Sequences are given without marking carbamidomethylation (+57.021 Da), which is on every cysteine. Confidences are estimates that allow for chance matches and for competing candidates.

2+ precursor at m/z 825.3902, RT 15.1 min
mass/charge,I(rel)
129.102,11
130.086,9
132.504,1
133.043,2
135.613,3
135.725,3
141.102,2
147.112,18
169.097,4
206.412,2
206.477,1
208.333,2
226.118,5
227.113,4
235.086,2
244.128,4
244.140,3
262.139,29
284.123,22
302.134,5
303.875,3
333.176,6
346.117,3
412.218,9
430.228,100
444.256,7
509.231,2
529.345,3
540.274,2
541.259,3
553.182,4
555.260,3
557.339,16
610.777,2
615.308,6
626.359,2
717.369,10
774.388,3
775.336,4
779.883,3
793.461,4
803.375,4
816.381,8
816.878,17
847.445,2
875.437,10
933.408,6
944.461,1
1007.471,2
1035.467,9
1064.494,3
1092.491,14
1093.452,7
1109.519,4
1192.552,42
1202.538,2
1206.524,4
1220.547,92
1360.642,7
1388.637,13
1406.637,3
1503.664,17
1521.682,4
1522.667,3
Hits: {"SRTVLCGTCGQPADK": "very strong"}
Calculated monoisotopic mass: 1648.7661 Da; Precursor mass error: -0.2 ppm; Matched intensity: 90%; Bond coverage: 12 of 14; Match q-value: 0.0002; Protein match: Prelamin-A/C (LMNA, P02545); Organism: Homo sapiens; Order not fixed by the main ion series: S1-R2, T3-V4
Identified fragments: [(129.102, "y1-H2O"), (130.086, "y1-NH3"), (133.043, "immonium C(cam)"), (141.102, "internal PA-CO"), (147.112, "y1"), (169.097, "internal PA"), (226.118, "internal QP"), (227.113, "b2-NH3"), (244.128, "y2-H2O"), (244.140, "b2"), (262.139, "y2"), (284.123, "internal PAD"), (333.176, "y3"), (346.117, "internal CGQ"), (412.218, "y4-H2O"), (430.228, "y4"), (444.256, "b4"), (509.231, "b9-H2O^2"), (529.345, "a5"), (540.274, "y5-H2O"), (541.259, "y5-NH3"), (557.339, "b5"), (610.777, "b11^2"), (615.308, "y6"), (717.369, "b6"), (774.388, "b7"), (775.336, "y7"), (816.381, "p-H2O^2"), (816.878, "p-NH3^2"), (847.445, "a8"), (875.437, "b8"), (933.408, "y9"), (1007.471, "a9"), (1035.467, "b9"), (1064.494, "a10"), (1092.491, "b10"), (1192.552, "a11"), (1202.538, "b11-H2O"), (1206.524, "y11"), (1220.547, "b11"), (1360.642, "a13"), (1388.637, "b13"), (1406.637, "y13"), (1503.664, "b14")]

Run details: Source species: Homo sapiens. Recorded for this sample: material: right atrium biopsy; clinical group: mitral valve regurgitation; fraction: 12. The digesting enzyme was trypsin. Peptides were fragmented with HCD and the spectra were recorded on Q Exactive.